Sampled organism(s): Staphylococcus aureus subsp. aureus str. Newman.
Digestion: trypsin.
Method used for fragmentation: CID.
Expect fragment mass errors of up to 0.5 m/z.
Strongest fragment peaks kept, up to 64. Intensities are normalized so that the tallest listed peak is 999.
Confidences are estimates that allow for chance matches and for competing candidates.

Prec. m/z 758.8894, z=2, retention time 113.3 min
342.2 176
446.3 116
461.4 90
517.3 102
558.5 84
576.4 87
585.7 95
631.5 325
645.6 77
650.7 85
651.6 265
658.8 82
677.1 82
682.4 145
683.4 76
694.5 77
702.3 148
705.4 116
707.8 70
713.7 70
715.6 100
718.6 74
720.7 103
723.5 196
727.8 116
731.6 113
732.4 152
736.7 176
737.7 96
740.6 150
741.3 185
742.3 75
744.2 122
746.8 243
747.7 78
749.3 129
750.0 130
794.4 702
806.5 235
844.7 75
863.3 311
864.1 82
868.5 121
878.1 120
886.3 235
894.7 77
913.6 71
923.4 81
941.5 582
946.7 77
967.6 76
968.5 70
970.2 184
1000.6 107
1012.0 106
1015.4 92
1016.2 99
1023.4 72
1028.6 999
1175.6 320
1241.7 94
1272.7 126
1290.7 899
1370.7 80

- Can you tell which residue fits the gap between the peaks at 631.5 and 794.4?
  The step is 162.9; tyrosine (Y) has residue mass 163.1 and matches it.

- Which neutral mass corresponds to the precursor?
  1515.764 Da, calculated as (m/z − 1.00728) × 2.

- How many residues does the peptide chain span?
  The peptide has 13 residues.

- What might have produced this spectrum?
  ILDFSFYNAGIEK - confident

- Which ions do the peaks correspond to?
  342.2 (b3), 446.3 (y4), 461.4 (a4), 517.3 (y5), 576.4 (b5), 631.5 (y6), 705.4 (b6-18), 723.5 (b6), 750.0 (p-18^2+), 794.4 (y7), 868.5 (b7-18), 886.3 (b7), 941.5 (y8), 1000.6 (b8), 1028.6 (y9), 1175.6 (y10), 1241.7 (b11), 1272.7 (y11-18), 1290.7 (y11), 1370.7 (b12)

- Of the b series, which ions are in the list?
  b3, b5, b6, b7, b8, b11 and b12.

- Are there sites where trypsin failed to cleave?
  No, none.

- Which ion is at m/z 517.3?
  What appears at m/z 517.3 is y5, namely the last 5 residues (AGIEK), charge 1+.